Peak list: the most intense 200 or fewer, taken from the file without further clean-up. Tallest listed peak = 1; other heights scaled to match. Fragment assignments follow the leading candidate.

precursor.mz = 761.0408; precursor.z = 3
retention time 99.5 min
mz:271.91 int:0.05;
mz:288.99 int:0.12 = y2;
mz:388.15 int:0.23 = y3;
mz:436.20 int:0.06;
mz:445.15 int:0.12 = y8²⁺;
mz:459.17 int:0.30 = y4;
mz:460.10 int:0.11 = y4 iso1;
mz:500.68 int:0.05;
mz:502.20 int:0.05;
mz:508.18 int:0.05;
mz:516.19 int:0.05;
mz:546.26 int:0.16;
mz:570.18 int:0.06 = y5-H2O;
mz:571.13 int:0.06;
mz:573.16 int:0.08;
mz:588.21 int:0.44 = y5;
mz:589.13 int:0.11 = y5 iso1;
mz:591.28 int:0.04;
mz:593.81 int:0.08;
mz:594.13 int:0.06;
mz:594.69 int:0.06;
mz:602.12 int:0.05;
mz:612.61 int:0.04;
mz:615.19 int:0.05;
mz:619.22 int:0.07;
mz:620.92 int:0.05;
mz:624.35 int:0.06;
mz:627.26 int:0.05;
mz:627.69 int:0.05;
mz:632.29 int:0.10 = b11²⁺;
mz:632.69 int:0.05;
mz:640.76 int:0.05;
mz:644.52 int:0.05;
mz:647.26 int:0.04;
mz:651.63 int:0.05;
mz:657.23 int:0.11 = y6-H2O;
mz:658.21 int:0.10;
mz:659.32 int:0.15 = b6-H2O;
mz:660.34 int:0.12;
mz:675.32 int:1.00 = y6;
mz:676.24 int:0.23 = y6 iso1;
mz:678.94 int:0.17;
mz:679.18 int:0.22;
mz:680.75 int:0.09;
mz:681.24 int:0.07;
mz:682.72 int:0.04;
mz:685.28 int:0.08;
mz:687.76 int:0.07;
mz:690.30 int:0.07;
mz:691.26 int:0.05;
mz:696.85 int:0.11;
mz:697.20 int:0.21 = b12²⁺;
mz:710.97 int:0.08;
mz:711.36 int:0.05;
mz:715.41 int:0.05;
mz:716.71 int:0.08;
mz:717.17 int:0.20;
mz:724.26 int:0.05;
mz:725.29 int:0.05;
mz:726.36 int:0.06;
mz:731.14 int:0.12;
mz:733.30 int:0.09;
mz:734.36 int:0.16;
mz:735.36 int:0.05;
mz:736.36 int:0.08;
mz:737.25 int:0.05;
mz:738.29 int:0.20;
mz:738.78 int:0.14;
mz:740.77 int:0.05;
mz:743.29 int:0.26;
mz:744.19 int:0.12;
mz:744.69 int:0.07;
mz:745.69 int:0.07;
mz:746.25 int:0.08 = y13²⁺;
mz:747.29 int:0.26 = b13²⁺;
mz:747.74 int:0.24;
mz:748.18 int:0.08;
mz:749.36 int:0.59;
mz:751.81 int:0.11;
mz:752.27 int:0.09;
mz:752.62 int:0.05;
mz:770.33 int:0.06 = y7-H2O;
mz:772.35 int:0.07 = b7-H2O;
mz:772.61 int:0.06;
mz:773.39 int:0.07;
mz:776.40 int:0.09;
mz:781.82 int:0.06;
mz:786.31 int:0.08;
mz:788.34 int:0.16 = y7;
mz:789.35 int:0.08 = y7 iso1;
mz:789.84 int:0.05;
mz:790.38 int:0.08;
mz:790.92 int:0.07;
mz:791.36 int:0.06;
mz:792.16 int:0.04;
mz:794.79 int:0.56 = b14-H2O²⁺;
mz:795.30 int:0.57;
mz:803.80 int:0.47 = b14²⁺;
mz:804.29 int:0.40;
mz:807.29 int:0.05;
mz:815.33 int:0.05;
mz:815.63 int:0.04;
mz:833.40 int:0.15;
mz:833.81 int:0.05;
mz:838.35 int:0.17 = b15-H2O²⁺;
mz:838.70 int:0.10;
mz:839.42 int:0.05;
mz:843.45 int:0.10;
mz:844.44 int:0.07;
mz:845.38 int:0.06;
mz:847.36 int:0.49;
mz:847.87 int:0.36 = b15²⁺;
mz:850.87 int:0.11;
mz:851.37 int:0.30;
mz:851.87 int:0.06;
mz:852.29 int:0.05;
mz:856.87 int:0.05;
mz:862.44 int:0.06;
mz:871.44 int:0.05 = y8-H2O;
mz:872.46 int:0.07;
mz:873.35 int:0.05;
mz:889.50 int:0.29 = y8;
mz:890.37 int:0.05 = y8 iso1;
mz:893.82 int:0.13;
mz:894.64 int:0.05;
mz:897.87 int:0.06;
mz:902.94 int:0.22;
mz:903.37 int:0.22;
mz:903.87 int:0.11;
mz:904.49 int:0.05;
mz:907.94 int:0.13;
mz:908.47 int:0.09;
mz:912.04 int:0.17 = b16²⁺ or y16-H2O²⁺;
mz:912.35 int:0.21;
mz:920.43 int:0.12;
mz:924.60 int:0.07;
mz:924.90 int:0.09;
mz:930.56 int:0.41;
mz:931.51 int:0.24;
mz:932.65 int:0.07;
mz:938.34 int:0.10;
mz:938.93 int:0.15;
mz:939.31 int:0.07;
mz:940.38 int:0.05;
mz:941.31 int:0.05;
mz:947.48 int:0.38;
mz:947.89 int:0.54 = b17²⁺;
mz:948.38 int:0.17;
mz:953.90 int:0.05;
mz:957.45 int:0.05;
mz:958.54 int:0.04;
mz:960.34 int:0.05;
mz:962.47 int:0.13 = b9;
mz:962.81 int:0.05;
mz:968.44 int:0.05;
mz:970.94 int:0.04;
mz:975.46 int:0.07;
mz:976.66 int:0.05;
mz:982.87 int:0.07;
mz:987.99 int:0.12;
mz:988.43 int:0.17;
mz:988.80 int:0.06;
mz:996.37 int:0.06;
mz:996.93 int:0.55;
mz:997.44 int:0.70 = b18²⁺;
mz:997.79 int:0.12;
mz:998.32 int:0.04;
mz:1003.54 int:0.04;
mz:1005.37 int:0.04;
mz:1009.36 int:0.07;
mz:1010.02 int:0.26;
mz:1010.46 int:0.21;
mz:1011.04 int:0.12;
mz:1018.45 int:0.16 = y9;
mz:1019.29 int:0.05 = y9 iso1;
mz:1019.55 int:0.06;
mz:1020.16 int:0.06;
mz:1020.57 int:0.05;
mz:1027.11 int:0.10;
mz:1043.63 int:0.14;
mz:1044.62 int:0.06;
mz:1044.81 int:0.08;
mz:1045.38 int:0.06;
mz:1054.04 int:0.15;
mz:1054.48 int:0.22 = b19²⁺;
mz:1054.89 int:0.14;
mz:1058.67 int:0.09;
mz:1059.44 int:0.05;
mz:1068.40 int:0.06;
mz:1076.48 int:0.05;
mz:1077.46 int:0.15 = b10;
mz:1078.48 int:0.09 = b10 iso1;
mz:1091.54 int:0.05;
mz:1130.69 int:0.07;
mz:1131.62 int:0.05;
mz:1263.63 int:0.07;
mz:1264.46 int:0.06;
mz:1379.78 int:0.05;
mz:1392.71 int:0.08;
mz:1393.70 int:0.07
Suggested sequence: EIPTHVIGDDWETLSEAVNR
Conf.: 99%
Elemental formula: C99H153N27O35; Theoretical neutral mass: 2280.1022 Da; Error: -0.7 ppm; Intensity explained: 33%; Backbone bonds with an ion: 12 of 19; Precursor neutral mass: 2280.101 Da; Order not shown by the fragments: E1-I7, G8-D9

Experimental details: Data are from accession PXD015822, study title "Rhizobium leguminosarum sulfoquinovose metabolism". The biological material was derived from Rhizobium cf. leguminosarum. The study examines how Rhizobium leguminosarum metabolises sulfoquinovose by comparing whole-cell proteomes of cultures grown with and without sulfoquinovose. Five biological replicates per growth condition were analysed by label-free quantification. The sample: material: whole cell lysate; treatment: sulfoquinovose. Proteolytic enzyme: trypsin. Note that the data were acquired on LTQ Orbitrap Elite with CID fragmentation. Fragment tolerance: 0.5 m/z.